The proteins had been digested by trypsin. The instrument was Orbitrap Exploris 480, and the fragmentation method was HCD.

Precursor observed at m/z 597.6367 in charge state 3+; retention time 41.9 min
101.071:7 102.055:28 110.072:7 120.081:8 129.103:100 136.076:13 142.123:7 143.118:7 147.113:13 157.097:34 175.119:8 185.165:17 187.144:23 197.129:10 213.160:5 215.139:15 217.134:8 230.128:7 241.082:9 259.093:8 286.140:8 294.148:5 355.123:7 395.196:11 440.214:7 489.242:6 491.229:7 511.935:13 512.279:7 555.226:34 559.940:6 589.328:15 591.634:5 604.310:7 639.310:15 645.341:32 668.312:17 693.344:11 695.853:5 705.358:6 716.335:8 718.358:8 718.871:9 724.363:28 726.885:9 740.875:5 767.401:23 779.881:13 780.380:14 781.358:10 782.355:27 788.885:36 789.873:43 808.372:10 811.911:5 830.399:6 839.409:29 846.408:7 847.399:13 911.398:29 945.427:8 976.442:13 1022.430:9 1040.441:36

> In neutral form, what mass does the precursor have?
In daltons, 1789.888, from (m/z − 1.00728) × 3.

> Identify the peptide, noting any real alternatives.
{"LTEGLGFKHDQESTTK": 0.99}

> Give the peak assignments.
147.113 -> y1; 693.344 -> y6; 808.372 -> y7; 945.427 -> y8; 639.310 -> y11²⁺; 695.853 -> y12²⁺; 724.363 -> y13²⁺; 788.885 -> y14²⁺; 839.409 -> y15²⁺; 559.940 -> y15³⁺; 215.139 -> b2; 129.103 -> y1-H2O; 779.881 -> y14-H2O²⁺; 830.399 -> y15-H2O²⁺; 197.129 -> b2-H2O; 187.144 -> a2; 591.634 -> precursor-H2O³⁺; 101.071 -> immonium Q; 102.055 -> immonium E; 110.072 -> immonium H; 120.081 -> immonium F; 780.380 -> y14-H2O²⁺ iso1